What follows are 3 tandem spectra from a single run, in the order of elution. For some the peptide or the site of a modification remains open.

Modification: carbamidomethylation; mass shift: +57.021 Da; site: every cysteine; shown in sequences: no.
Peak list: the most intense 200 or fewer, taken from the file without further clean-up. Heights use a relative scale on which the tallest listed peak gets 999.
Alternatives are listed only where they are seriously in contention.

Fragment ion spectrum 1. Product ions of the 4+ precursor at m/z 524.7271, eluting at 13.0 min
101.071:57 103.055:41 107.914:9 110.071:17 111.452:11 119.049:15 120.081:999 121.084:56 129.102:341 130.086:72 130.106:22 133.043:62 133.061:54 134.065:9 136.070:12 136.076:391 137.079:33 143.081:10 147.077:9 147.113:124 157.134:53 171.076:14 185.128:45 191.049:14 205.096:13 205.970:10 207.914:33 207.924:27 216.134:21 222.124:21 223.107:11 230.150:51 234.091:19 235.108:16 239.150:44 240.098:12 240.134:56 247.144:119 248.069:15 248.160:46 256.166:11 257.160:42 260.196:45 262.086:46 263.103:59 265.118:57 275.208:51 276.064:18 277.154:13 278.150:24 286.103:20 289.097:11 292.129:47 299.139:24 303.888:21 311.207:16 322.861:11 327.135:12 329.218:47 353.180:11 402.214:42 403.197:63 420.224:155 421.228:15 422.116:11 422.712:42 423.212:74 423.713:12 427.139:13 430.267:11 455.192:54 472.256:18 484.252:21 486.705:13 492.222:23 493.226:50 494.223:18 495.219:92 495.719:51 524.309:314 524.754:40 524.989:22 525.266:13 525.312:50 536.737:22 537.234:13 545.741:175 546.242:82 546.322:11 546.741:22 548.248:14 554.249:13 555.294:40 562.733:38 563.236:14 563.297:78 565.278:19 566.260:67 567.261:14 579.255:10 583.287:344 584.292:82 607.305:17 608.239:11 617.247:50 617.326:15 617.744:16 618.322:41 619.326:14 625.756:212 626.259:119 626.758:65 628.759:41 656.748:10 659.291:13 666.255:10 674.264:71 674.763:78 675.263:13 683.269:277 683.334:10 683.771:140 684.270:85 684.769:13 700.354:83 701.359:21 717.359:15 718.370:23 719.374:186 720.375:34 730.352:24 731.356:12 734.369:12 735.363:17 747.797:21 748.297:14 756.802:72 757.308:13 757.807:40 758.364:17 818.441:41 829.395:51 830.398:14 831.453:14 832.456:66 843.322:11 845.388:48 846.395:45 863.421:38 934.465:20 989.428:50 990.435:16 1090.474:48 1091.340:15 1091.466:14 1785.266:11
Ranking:
1) KQYYFDCTCEHCQKK isolated at M+1	high
Explained peaks:
101.071	Q immonium
110.071	H immonium
120.081	b2-H2O++
129.102	y1-H2O+
130.086	y1-NH3+
130.106	y1-H2O+ isotope
133.043	C(cam) immonium
136.076	Y immonium
137.079	Y immonium isotope
147.113	y1+
234.091	internal CT-CO
235.108	internal FD-CO
239.150	b2-H2O+
240.134	b2-NH3+
248.069	internal DC-CO
257.160	b2+
262.086	internal CT
263.103	internal FD
275.208	y2+
276.064	internal DC
289.097	internal CQ
292.129	internal QY
299.139	internal YY-CO
327.135	internal YY
402.214	b3-H2O+
403.197	b3-NH3+
420.224	b3+
421.228	b3+ isotope
422.116	internal CTC
427.139	internal CEH
455.192	internal QYY
486.705	y7-NH3++
495.219	y7++
495.719	y7++ isotope
536.737	y8-H2O++
537.234	y8-H2O++ isotope
545.741	y8++
546.242	y8++ isotope
546.741	y8++ 2nd isotope
554.249	internal HCQK
555.294	a4+
563.297	y4+
565.278	b4-H2O+
566.260	b4-NH3+
567.261	b4-NH3+ isotope
583.287	b4+
584.292	b4+ isotope
617.247	y9-NH3++
617.744	y9-NH3++ isotope
625.756	y9++
626.259	y9++ isotope
626.758	y9++ 2nd isotope
674.264	y10-H2O++
674.763	y10-NH3++
675.263	y10-NH3++ isotope
683.269	y10++
683.334	y5-NH3+
683.771	y10++ isotope
684.270	y10++ 2nd isotope
684.769	y10++ 3rd isotope
700.354	y5+
701.359	y5+ isotope
730.352	b5+
731.356	b5+ isotope
747.797	y11-H2O++
748.297	y11-H2O++ isotope
756.802	y11++
757.308	y11++ isotope
829.395	y6+
830.398	y6+ isotope
845.388	b6+
846.395	b6+ isotope
989.428	y7+
990.435	y7+ isotope
1090.474	y8+

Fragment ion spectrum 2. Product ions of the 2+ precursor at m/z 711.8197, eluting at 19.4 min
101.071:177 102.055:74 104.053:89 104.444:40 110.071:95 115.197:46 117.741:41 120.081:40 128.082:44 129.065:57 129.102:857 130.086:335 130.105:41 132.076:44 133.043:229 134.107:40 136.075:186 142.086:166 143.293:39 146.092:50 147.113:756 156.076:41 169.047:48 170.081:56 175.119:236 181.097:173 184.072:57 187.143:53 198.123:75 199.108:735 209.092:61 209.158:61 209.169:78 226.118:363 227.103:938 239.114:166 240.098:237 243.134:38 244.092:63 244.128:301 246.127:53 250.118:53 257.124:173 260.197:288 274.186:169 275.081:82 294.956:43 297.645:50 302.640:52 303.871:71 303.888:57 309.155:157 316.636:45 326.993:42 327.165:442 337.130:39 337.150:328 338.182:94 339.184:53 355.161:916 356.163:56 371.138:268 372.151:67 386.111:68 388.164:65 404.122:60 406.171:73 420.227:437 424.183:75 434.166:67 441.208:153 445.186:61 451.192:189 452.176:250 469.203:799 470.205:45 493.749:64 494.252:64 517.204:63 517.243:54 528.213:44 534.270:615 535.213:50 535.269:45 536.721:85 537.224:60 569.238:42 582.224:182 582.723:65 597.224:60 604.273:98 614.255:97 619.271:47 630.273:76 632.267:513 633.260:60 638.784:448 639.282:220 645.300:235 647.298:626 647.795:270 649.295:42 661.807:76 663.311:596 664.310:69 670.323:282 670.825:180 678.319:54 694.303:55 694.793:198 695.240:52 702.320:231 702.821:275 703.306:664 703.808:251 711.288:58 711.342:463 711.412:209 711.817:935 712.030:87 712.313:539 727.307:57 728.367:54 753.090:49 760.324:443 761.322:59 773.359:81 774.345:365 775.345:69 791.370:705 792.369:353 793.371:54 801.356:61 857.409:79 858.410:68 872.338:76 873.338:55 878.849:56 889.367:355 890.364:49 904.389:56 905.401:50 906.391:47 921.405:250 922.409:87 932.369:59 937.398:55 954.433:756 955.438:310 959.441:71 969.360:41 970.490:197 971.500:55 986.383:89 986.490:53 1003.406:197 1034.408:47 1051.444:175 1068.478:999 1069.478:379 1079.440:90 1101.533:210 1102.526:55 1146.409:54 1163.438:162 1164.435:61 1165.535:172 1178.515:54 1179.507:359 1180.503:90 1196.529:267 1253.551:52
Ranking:
1) QQM(+15.99)LENQ(+0.98)MEVR	medium
2) QQMLENQ(+0.98)M(+15.99)EVR	very low
3) QQM(+15.99)LEN(+0.98)QMEVR	very low
Explained peaks for the first candidate:
101.071	a1+
102.055	E immonium
104.053	M immonium
175.119	y1+
239.114	b2-H2O+
240.098	b2-NH3+
257.124	b2+
274.186	y2+
445.186	y7-NH3++
517.243	b4+
534.270	y4+
535.269	y4+ isotope
638.784	y10-H2O++
639.282	y10-H2O++ isotope
645.300	y5-H2O+
663.311	y5+
664.310	y5+ isotope
702.821	precursor-H2O++
703.306	precursor-NH3++
703.808	precursor-NH3++ isotope
711.817	precursor++
712.313	precursor++ isotope
760.324	b6+
761.322	b6+ isotope
872.338	b7-NH3+
873.338	b7-NH3+ isotope
889.367	b7+
890.364	b7+ isotope
906.391	y7+

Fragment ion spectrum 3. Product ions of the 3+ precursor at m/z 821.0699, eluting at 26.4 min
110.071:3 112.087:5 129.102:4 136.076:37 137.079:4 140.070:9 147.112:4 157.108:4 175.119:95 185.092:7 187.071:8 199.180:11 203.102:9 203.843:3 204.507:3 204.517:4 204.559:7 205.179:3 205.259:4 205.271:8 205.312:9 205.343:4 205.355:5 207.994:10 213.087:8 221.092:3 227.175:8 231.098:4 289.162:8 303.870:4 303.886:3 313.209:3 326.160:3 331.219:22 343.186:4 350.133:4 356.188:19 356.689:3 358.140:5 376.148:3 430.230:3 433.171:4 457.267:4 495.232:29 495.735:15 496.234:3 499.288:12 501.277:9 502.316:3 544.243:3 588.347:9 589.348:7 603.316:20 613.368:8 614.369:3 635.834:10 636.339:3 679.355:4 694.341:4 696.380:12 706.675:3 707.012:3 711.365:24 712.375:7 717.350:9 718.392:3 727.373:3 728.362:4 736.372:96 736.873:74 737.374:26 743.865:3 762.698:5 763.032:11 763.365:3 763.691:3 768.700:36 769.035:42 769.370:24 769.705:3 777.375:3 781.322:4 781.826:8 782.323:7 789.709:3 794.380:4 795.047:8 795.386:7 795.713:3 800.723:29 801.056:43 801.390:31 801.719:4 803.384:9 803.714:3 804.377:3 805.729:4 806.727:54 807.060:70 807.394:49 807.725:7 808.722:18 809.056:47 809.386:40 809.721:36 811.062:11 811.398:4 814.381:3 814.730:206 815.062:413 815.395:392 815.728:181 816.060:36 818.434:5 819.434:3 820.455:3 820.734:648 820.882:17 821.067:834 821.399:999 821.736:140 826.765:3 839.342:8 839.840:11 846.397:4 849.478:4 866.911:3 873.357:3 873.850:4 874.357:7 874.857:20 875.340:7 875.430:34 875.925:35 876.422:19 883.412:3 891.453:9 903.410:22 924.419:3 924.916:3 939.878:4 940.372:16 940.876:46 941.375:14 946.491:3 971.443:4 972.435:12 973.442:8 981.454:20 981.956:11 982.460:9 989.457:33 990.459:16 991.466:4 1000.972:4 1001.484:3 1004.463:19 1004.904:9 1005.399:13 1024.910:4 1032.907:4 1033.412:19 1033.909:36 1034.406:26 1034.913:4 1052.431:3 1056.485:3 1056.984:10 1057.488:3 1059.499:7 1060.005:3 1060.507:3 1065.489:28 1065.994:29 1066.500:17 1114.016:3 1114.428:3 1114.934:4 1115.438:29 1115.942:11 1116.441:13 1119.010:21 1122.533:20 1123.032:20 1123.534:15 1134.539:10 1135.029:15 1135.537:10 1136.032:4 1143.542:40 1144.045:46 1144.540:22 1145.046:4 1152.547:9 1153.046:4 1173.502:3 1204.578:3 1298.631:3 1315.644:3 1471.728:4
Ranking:
1) WRRPDYDGGSPNLSYHVERR isolated at M+1	fairly high
Explained peaks:
110.071	H immonium
112.087	R-NH3 immonium
136.076	Y immonium
137.079	Y immonium isotope
157.108	y1-H2O+
175.119	y1+
185.092	internal SP
213.087	internal PD
313.209	y2-H2O+
326.160	b2-NH3+
331.219	y2+
343.186	b2+
356.188	b5++
356.689	b5++ isotope
376.148	internal PDY
430.230	y6++
495.232	b7++
495.735	b7++ isotope
496.234	b7++ 2nd isotope
499.288	b3+
635.834	y10++
636.339	y10++ isotope
679.355	y11++
694.341	b5-NH3+
706.675	y18+++
707.012	y18+++ isotope
711.365	b5+
712.375	b5+ isotope
727.373	y13-H2O++
736.372	y13++
736.873	y13++ isotope
737.374	y13++ 2nd isotope
814.730	precursor-H2O+++
815.062	precursor-NH3+++
815.395	precursor-NH3+++ isotope
815.728	precursor-NH3+++ 2nd isotope
816.060	precursor-NH3+++ 3rd isotope
820.734	precursor+++
821.067	precursor+++ isotope
821.399	precursor+++ 2nd isotope
821.736	precursor+++ 3rd isotope
866.911	y15-NH3++
924.419	y16-NH3++
924.916	y16-NH3++ isotope
946.491	y7+
971.443	b7-H2O+
972.435	b7-NH3+
973.442	b7-NH3+ isotope
981.454	y17++
981.956	y17++ isotope
982.460	y17++ 2nd isotope
989.457	b7+
990.459	b7+ isotope
991.466	b7+ 2nd isotope
1000.972	b17++
1056.485	b18-H2O++
1056.984	b18-NH3++
1057.488	b18-NH3++ isotope
1059.499	y18++
1060.005	y18++ isotope
1060.507	y18++ 2nd isotope
1065.489	b18++
1065.994	b18++ isotope
1066.500	b18++ 2nd isotope
1134.539	b19-H2O++
1135.029	b19-NH3++
1135.537	b19-NH3++ isotope
1136.032	b19-NH3++ 2nd isotope
1143.542	b19++
1144.045	b19++ isotope
1144.540	b19++ 2nd isotope
1145.046	b19++ 3rd isotope
1173.502	b10-NH3+
1471.728	y13+

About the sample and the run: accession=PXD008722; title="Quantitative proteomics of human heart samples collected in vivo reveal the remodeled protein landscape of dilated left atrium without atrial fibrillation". Organism of origin: Homo sapiens. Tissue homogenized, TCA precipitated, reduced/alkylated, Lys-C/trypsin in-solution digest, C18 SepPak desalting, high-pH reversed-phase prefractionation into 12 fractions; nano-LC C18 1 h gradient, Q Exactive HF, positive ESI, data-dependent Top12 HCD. Experimental condition: material: right atrium biopsy; clinical group: mitral valve regurgitation; fraction: 7. Proteins were proteolysed with trypsin. Fragmentation technique: HCD.